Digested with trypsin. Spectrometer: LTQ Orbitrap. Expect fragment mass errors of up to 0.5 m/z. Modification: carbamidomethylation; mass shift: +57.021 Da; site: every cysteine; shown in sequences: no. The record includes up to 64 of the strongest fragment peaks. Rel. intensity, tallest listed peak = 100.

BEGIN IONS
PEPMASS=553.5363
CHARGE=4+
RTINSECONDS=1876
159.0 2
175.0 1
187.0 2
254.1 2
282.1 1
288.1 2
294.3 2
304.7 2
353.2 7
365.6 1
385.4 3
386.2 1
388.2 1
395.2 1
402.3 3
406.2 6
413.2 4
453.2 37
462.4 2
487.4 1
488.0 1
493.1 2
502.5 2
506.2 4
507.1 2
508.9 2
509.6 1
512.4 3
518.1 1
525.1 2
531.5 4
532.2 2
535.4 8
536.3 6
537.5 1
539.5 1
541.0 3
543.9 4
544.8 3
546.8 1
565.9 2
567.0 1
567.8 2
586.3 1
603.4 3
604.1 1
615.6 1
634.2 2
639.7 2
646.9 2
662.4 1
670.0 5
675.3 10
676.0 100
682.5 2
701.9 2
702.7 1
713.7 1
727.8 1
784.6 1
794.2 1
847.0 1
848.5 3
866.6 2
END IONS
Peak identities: -
Ranked matches: no reliable match
Precursor neutral mass: 2210.116 Da